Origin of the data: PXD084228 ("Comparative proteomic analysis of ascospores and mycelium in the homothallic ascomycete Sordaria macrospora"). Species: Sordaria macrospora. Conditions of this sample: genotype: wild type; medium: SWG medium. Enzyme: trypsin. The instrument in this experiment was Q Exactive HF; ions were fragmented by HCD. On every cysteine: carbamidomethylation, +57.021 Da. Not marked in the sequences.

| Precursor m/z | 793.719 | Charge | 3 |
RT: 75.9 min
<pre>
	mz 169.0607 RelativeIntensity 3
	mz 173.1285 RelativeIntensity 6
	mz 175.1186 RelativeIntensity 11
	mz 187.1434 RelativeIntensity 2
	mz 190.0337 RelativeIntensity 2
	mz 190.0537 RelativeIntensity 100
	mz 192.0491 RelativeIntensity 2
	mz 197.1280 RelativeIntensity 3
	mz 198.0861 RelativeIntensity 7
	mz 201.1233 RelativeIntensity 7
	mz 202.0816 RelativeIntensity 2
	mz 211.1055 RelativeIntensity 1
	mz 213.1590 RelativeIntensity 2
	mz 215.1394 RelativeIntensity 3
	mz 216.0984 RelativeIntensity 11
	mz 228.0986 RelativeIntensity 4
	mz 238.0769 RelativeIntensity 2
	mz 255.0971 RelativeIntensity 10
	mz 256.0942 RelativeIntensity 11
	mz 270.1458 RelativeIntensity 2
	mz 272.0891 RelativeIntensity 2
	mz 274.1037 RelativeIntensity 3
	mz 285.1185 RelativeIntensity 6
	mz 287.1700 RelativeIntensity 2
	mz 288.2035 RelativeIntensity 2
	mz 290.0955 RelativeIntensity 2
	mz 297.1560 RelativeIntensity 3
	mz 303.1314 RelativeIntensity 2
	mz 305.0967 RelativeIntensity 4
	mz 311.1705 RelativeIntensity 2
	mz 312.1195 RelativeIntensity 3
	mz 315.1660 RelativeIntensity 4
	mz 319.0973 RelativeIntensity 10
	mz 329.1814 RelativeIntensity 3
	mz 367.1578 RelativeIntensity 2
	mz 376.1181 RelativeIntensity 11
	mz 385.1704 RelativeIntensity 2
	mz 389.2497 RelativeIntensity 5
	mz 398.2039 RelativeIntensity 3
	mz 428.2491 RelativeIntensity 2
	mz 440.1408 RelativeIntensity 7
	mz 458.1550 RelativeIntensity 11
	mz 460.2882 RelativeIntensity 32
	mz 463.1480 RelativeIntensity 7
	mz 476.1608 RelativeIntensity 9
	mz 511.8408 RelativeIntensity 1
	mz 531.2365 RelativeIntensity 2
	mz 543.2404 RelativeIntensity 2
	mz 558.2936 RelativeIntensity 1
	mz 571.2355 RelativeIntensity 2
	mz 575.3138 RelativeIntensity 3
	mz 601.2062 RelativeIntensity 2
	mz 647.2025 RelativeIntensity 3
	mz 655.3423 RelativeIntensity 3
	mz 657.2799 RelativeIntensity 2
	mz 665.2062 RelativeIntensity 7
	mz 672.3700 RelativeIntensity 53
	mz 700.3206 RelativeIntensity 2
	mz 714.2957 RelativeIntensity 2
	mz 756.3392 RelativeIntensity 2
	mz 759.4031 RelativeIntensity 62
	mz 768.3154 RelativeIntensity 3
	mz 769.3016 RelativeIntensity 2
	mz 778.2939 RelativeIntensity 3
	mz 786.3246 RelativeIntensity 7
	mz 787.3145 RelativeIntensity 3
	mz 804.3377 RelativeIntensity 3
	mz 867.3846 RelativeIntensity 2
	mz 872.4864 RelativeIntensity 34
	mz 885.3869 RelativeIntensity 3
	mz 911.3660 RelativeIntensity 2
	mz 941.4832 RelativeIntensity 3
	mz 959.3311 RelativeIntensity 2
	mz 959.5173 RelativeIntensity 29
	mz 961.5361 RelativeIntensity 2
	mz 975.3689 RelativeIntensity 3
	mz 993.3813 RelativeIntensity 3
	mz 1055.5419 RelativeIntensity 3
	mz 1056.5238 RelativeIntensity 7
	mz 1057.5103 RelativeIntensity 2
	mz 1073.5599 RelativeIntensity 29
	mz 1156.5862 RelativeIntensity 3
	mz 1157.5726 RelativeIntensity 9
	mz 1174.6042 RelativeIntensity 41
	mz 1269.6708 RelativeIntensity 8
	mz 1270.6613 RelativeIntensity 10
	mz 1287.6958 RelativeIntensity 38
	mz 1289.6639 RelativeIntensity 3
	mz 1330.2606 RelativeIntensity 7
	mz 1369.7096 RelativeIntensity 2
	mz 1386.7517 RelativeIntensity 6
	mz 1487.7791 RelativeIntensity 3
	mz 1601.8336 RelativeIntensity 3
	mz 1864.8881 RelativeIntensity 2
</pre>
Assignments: 173.1285 = int. TV-CO, 175.1186 = y1, 187.1434 = int. LT-CO, 190.0537 = b1, 197.1280 = int. LT-H2O, 198.0861 = int. NT-H2O, 201.1233 = int. TV, 202.0816 = int. NS, 213.1590 = int. VL, 215.1394 = int. LT, 216.0984 = int. NT, 255.0971 = b2-CH4SO, 256.0942 = int. EGS-H2O, 274.1037 = int. EGS, 285.1185 = int. TNS-H2O, 288.2035 = y2, 297.1560 = int. NTV-H2O, 303.1314 = int. TNS, 311.1705 = int. INT-H2O, 312.1195 = b3-CH4SO, 315.1660 = int. NTV, 319.0973 = b2, 329.1814 = int. INT, 376.1181 = b3, 385.1704 = int. PDAT, 389.2497 = y3, 428.2491 = int. INTV, 460.2882 = y4, 463.1480 = b4, 558.2936 = y5-NH3, 575.3138 = y5, 601.2062 = b6-CH4SO, 647.2025 = b6-H2O, 655.3423 = y6-NH3, 665.2062 = b6, 672.3700 = y6, 714.2957 = b7-CH4SO, 759.4031 = y7, 778.2939 = b7, 872.4864 = y8, 959.5173 = y9, 975.3689 = b9-H2O, 993.3813 = b9, 1055.5419 = y10-H2O, 1056.5238 = y10-NH3, 1073.5599 = y10, 1156.5862 = y11-H2O, 1157.5726 = y11-NH3, 1174.6042 = y11, 1269.6708 = y12-H2O, 1270.6613 = y12-NH3, 1287.6958 = y12, 1369.7096 = y13-NH3, 1386.7517 = y13, 1601.8336 = y15
Plausible peptides: {"(+42.01)-M(+15.99)EGSSDINTVLTNSLSPDATLR": "firm, 99%"}
Calculated mass: 2378.1271 Da
Share of listed intensity explained: 84%
Bonds covered: 19 of 21
Taxon: Sordaria macrospora